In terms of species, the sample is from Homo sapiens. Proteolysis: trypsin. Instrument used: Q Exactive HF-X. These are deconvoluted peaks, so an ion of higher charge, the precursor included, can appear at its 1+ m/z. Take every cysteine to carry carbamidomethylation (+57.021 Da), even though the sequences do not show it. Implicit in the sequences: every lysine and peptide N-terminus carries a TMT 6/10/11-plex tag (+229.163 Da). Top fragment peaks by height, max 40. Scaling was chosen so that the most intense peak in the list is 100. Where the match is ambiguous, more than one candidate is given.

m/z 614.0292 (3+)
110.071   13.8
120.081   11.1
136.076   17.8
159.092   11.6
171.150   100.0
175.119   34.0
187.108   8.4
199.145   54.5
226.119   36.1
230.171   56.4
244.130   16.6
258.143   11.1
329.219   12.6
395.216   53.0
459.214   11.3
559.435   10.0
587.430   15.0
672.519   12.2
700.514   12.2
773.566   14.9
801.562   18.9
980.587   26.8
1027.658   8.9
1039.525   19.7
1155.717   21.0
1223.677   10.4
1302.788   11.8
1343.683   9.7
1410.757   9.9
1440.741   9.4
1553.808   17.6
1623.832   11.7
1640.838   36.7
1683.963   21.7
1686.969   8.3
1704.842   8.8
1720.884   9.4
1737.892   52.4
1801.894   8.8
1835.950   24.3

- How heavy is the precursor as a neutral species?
  Result 1839.066 Da; calc: (m/z − 1.00728) × 3.

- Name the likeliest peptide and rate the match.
  KLTPEQFYVTR
Posterior probability: 99%

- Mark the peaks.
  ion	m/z
imm F	120.081
imm Y	136.076
y1	175.119
whole tag	230.171
a1	559.435
b1	587.430
a2	672.519
b2	700.514
a3	773.566
b3	801.562
b5	1027.658
y8	1039.525
b6	1155.717
b7	1302.788

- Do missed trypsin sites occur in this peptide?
  n = 1; after K1.